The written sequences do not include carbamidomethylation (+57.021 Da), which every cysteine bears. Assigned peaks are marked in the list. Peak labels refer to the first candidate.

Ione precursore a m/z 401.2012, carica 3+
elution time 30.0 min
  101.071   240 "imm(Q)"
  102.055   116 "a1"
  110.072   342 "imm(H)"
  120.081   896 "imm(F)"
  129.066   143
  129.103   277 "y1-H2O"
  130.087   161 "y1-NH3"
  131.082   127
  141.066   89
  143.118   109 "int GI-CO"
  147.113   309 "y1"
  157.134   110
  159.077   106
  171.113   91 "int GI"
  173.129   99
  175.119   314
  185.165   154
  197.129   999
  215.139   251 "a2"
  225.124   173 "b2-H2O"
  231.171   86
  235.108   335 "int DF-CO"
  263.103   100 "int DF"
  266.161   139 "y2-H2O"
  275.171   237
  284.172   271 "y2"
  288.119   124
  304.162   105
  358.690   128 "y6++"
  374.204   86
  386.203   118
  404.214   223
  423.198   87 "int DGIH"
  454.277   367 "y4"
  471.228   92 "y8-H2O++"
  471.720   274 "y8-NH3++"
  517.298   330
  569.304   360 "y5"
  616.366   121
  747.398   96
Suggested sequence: ELQDFDGIHK
Estimated confidence: weak
Next best: ELQDFDGLHK [weak]
Leucine and isoleucine cannot be told apart here.
Precursor neutral mass: 1200.582 Da

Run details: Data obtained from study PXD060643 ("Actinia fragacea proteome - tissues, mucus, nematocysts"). Organism(s): Actinia fragacea. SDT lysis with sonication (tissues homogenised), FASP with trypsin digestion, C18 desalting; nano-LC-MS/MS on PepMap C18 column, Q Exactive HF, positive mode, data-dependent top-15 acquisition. The proteins were cleaved with trypsin. Instrument: Q Exactive HF (fragmentation by HCD).